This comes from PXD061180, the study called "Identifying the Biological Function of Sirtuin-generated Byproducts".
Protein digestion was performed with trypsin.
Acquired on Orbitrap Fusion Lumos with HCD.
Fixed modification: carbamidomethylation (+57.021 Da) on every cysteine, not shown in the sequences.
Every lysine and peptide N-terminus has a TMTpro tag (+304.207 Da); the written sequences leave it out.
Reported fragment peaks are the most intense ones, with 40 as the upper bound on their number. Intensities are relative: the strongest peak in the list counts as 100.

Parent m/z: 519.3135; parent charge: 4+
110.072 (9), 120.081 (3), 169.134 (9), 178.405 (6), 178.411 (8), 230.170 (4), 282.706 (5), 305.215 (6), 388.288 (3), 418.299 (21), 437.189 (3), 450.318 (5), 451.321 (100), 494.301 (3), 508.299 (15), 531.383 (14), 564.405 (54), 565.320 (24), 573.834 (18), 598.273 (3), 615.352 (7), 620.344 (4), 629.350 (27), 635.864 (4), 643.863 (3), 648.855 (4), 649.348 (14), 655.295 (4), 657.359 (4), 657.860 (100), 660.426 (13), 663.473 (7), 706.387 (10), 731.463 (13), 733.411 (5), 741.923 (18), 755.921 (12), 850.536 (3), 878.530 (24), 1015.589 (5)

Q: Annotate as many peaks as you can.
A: {"451.321": "y1", "657.860": "b9++", "564.405": "y2", "629.350": "b8++", "565.320": "b7++", "878.530": "b5", "418.299": "b1", "508.299": "b6++", "531.383": "b2", "649.348": "b9-NH3++", "660.426": "b3", "731.463": "b4", "755.921": "b11++", "706.387": "b10++", "110.072": "imm(H)", "663.473": "y3", "305.215": "intact tag", "1015.589": "b6", "282.706": "y2++", "648.855": "b9-H2O++", "620.344": "b8-H2O++", "850.536": "a5", "437.189": "int. HNQG", "120.081": "imm(F)"}

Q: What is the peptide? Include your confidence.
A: LLEAFHNQGPVIK
How sure: 99%
Alternative assignments: none found

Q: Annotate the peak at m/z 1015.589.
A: The ion b6 accounts for m/z 1015.589: the first 6 residues (LLEAFH), charge 1+.